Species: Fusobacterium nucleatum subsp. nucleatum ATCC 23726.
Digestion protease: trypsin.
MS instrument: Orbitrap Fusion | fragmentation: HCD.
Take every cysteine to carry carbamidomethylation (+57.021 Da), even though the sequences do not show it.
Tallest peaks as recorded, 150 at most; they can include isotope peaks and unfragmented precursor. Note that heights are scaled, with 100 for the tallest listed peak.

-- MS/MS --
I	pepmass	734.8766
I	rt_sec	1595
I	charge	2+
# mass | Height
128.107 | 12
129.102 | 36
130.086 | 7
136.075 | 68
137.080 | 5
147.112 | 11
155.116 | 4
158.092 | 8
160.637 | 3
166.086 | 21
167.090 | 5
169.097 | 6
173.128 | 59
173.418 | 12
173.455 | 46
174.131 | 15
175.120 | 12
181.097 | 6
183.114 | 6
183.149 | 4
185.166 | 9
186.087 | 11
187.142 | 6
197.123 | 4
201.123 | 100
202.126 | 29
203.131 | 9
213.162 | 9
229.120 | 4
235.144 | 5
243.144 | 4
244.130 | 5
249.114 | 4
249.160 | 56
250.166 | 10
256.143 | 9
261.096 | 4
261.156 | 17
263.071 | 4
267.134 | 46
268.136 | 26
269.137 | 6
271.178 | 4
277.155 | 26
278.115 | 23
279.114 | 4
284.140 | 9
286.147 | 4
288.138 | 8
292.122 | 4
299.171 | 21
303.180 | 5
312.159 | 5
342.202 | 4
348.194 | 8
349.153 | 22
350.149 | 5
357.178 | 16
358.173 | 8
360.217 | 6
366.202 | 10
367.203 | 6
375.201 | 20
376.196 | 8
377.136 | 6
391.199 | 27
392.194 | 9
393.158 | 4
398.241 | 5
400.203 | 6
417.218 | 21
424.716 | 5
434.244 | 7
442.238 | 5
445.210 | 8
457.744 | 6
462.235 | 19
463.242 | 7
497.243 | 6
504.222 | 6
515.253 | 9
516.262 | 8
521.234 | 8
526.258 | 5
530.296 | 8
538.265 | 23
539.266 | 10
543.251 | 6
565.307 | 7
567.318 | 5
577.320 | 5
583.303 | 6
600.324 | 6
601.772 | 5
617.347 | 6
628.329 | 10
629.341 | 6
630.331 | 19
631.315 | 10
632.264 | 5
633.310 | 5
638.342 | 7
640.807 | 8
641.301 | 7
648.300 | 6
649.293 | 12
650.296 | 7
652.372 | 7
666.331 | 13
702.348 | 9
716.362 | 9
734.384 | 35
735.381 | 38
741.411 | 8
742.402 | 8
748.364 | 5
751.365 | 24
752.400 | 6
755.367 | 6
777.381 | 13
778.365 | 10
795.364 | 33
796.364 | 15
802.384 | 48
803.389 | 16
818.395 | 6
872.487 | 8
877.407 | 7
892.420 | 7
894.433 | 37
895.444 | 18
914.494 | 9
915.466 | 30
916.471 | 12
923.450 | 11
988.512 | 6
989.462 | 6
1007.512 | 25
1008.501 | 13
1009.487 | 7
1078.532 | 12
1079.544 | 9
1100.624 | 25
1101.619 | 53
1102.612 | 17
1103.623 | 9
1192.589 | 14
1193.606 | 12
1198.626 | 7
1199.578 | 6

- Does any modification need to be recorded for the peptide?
  Nope.

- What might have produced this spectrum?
  IYNALVEQYNNK, probability 99%

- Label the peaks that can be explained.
  immonium Y (136.075) | a2 (249.160) | y7 (894.433) | y1-H2O (129.102) | y6 (795.364) | b3 (391.199) | b2 (277.155) | y8 (1007.512) | y4 (538.265) | internal YNA (349.153) | internal NAL (299.171) | y3 (375.201) | b4 (462.235) | y7 M+1 (895.444) | y2 (261.156) | internal VEQ (357.178) | y6 M+1 (796.364) | y10 (1192.589) | y5 (666.331) | y9 (1078.532) | y5-NH3 (649.293) | y1 (147.112) | a2 M+1 (250.166) | y4 M+1 (539.266) | y9 M+1 (1079.544) | y3-NH3 (358.173) | b4-NH3 (445.210) | y4-NH3 (521.234) | y1-NH3 (130.086) | y5-NH3 M+1 (650.296) | y7-NH3 (877.407) | b4 M+1 (463.242) | immonium Y M+1 (137.080) | internal NALV (398.241) | y2-NH3 (244.130) | internal LVE (342.202) | y2-H2O (243.144)

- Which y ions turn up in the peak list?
  y1, y2, y3, y4, y5, y6, y7, y8, y9 and y10.

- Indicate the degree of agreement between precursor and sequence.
  The error is +1.9 ppm, given a calculated m/z of 734.8752.

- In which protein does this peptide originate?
  Protein translocase subunit SecA (secA, Q8RI93), residues 745 to 756.

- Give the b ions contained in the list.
  b2, b3 and b4.